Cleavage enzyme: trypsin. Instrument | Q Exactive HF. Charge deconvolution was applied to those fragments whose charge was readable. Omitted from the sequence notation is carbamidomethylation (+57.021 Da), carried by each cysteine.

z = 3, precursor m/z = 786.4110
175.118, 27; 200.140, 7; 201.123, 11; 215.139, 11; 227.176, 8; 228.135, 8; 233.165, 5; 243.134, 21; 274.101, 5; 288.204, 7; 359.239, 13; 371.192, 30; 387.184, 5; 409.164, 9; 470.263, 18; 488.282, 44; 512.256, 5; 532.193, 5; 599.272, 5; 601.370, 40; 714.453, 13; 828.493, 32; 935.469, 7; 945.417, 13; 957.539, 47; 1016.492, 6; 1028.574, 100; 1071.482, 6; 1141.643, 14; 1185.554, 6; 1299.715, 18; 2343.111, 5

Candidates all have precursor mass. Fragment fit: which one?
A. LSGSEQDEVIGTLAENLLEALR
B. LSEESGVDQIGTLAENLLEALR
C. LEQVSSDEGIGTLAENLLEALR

Choice C (LEQVSSDEGIGTLAENLLEALR).

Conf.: high, 99%
Identified fragments:
y9+	1028.574
y8+	957.539
y4+	488.282
y5+	601.370
y7+	828.493
b3+	371.192
y1+	175.118
b2+	243.134
b4+	470.263
y12+	1299.715
y10+	1141.643
b9+	945.417
y3+	359.239
y6+	714.453
a2+	215.139
int. QV	228.135
int. LL	227.176
int. QV-CO	200.140
y2+	288.204
y18-H2O++	935.469